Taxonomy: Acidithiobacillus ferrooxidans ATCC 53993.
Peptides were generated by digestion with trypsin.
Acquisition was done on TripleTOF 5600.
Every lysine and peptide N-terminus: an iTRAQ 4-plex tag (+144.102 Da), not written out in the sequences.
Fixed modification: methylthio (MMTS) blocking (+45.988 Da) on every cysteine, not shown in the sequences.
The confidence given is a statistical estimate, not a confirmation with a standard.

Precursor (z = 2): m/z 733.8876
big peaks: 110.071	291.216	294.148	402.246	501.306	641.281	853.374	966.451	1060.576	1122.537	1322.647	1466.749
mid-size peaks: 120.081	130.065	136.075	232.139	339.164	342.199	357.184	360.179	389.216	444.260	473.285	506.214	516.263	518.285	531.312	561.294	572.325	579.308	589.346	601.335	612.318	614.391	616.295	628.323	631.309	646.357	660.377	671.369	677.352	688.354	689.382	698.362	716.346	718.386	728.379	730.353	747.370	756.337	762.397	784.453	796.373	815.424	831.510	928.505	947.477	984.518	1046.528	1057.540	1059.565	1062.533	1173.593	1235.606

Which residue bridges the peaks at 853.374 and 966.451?
Observed difference: 113.077. Matching residue: leucine or isoleucine (L/I). Residue mass: 113.084.

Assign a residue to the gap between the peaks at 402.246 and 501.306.
A difference of 99.060 is observed; it matches valine (V), residue mass 99.068.

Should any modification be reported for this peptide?
No reportable modification.

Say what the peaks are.
120.081 immonium F; 232.139 b1; 402.246 b3; 501.306 b4; 614.391 b5; 641.281 y5; 853.374 y7; 966.451 y8; 1122.537 y10; 1235.606 b10; 1466.749 parent

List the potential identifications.
SLGVLPDFLCGR
Posterior probability: 99%
Alternatives: none found

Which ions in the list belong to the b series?
b1, b3, b4, b5 and b10.

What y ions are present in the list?
y5, y7, y8 and y10.